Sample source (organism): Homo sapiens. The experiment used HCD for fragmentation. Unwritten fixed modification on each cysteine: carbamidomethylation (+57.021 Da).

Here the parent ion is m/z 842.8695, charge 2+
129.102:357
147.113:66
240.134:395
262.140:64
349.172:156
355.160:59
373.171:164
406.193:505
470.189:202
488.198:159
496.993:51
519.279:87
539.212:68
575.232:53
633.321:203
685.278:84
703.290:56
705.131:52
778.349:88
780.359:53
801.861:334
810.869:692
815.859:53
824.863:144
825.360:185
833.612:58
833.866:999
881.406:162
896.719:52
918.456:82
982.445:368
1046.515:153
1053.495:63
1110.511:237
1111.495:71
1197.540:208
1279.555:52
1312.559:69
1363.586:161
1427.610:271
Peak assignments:
m/z 833.866: parent-H2O(2+)
m/z 810.869: parent-CH4SO(2+)
m/z 406.193: y4
m/z 240.134: b2-H2O
m/z 982.445: y9
m/z 129.102: y1-H2O
m/z 1427.610: y14
m/z 1110.511: y11
m/z 1197.540: y12
m/z 633.321: y6
m/z 470.189: b4-H2O
m/z 373.171: b3
m/z 881.406: y8
m/z 488.198: b4
m/z 349.172: y3
m/z 1046.515: y11-CH4SO
m/z 778.349: y15(2+)
m/z 519.279: y5
m/z 685.278: b7-H2O
m/z 918.456: y9-CH4SO
m/z 1312.559: y13
m/z 147.113: y1
m/z 262.140: y2
m/z 1053.495: y10
m/z 355.160: b3-H2O
m/z 703.290: b7
m/z 780.359: y7
m/z 575.232: b5
m/z 1279.555: b12
Possible sequences:
- EKDDSGATTM[+15.9949]NIGSDK 0.99
PTMs: oxidation on M10 | Formula: C65H109N19O31S | Theoretical neutral mass: 1683.7258 Da | Precursor error: -0.8 ppm | Share of listed intensity explained: 83% | Cleavages seen: 15 of 15 | Protein match: Coiled-coil domain-containing protein 43 (CCDC43, Q96MW1) | Measured neutral mass: 1683.724 Da